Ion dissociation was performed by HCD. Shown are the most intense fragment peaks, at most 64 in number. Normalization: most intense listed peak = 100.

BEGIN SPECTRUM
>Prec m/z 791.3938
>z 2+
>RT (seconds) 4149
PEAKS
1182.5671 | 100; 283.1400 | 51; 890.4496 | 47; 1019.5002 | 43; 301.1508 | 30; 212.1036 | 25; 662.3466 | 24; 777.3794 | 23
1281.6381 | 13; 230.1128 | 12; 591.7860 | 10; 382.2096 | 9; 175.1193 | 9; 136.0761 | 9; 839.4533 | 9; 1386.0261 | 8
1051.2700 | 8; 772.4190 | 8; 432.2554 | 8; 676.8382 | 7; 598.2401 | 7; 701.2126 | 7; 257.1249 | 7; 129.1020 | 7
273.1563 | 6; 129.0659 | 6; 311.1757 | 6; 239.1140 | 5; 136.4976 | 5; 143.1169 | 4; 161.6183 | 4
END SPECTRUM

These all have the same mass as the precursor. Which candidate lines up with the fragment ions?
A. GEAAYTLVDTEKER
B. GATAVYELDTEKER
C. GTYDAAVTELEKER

(B)
The b and y ions that match come to 4 for A, 13 for B and 2 for C.

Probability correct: 0.99
Assignments: 129.0659 is b2, 136.0761 is Y immonium, 175.1193 is y1, 212.1036 is b3-H2O, 230.1128 is b3, 273.1563 is a4, 283.1400 is b4-H2O, 301.1508 is b4, 382.2096 is b5-H2O, 432.2554 is y3, 591.7860 is y9(2+), 662.3466 is y5, 676.8382 is y11(2+), 777.3794 is y6, 890.4496 is y7, 1019.5002 is y8, 1182.5671 is y9, 1281.6381 is y10